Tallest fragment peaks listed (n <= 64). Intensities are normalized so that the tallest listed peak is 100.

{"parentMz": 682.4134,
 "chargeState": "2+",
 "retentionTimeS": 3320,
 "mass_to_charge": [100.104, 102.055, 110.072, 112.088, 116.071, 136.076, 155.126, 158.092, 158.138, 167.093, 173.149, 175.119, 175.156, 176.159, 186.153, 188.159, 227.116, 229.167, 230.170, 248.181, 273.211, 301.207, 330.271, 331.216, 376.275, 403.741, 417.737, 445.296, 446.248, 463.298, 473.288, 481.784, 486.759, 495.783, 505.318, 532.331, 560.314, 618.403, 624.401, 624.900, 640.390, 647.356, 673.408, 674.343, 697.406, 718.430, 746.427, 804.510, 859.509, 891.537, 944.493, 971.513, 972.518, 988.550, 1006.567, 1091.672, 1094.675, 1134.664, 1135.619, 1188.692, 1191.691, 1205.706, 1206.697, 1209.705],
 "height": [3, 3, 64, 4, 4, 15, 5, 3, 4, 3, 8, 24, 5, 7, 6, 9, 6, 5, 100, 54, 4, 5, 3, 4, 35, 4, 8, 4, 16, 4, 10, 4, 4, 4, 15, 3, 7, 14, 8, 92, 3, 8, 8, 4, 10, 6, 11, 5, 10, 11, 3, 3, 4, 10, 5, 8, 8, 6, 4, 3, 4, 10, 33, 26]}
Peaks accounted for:
m/z 376.275: y1
m/z 505.318: y2
m/z 618.403: y3
m/z 804.510: y5
m/z 891.537: y6
m/z 624.900: y7++
m/z 473.288: b2
m/z 647.356: b4
m/z 746.427: b5
m/z 859.509: b6
m/z 988.550: b7
m/z 445.296: a2
m/z 532.331: a3
m/z 718.430: a5
m/z 673.408: parent-H2O++
m/z 102.055: Imm-E
m/z 230.170: tag ion
Possible sequences:
  DK[TMT6plex]SSVLEK[TMT6plex]	0.99
Chemical formula: C54[13C]8H108N12[15N]2O19
Matched intensity: 44%
Protein match: Protein HP-20 homolog (Q2KIT0)
Position in protein: 134-141

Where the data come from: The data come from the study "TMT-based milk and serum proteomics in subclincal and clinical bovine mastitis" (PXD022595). The sample was sourced from Bos taurus. Recorded for this sample: material: serum. The protease here was trypsin. Source instrument: Q Exactive.